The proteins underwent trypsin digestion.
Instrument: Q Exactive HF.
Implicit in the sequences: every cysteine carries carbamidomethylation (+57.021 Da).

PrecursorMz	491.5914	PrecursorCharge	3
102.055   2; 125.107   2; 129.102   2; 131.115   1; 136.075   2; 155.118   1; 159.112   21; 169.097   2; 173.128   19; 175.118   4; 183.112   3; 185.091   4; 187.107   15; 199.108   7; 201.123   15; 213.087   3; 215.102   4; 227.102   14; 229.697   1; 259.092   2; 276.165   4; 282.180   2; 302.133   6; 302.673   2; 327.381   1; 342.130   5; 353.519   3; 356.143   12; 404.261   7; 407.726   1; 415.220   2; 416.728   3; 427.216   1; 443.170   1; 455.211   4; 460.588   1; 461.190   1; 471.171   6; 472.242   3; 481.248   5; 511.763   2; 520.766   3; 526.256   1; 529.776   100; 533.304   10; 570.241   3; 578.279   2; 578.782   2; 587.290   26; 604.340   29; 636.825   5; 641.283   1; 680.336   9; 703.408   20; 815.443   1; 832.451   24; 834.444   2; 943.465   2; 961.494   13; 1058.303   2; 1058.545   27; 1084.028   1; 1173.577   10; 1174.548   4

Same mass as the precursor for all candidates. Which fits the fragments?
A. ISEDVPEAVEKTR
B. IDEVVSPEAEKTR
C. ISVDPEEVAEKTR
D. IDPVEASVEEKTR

It is C, ISVDPEEVAEKTR.

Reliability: 99%
Peak identities: 102.055: immonium E | 159.112: internal-SV-CO | 169.097: internal-SV-H2O | 173.128: a2+ | 175.118: y1+ | 183.112: b2-H2O+ | 185.091: internal-DP-CO | 187.107: internal-SV | 199.108: internal-PE-CO | 201.123: b2+ | 213.087: internal-DP | 215.102: internal-VD | 227.102: internal-PE | 259.092: internal-EE | 276.165: y2+ | 282.180: b3-H2O+ | 302.133: internal-SVD | 302.673: y5++ | 342.130: internal-DPE | 356.143: internal-PEE | 404.261: y3+ | 407.726: y7-H2O++ | 415.220: b4+ | 416.728: y7++ | 455.211: internal-PEEV | 471.171: internal-DPEE | 472.242: y8-H2O++ | 481.248: y8++ | 520.766: y9-H2O++ | 529.776: y9++ | 533.304: y4+ | 578.279: y10-H2O++ | 578.782: y10-NH3++ | 587.290: y10++ | 604.340: y5+ | 636.825: y11++ | 680.336: y12++ | 703.408: y6+ | 832.451: y7+ | 961.494: y8+ | 1058.545: y9+ | 1173.577: y10+